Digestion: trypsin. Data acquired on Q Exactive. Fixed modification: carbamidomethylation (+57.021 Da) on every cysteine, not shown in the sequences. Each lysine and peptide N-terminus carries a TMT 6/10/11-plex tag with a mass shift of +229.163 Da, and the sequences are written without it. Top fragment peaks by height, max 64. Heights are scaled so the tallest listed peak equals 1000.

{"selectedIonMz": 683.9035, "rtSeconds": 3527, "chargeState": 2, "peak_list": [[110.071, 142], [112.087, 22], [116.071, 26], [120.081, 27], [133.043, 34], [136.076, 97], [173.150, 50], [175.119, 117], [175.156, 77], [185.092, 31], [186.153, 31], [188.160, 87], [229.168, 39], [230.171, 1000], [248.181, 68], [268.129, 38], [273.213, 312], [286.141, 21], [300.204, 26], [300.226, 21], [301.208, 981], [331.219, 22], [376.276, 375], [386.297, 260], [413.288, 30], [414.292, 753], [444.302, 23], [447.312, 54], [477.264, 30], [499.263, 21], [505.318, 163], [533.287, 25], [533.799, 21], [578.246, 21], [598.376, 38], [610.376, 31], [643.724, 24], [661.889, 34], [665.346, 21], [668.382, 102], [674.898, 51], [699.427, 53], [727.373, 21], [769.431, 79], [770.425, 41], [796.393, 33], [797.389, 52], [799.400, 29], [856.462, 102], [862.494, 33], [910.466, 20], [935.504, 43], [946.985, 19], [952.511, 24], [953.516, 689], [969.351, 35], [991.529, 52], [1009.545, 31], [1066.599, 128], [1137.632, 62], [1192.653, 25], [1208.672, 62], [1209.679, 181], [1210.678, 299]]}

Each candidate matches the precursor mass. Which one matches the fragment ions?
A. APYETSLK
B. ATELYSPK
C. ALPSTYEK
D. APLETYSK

Choice C (ALPSTYEK).

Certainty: 0.99
Assignments:
376.276,y1
505.318,y2
668.382,y3
769.431,y4
856.462,y5
953.516,y6
477.264,y6++
1066.599,y7
533.799,y7++
301.208,b1
414.292,b2
598.376,b4
699.427,b5
862.494,b6
991.529,b7
935.504,y6-H2O
273.213,a1
386.297,a2
674.898,prec-H2O++
185.092,PS internal
268.129,PST-H2O internal
286.141,PST internal
578.246,PSTYE internal
136.076,Imm-Y
230.171,whole tag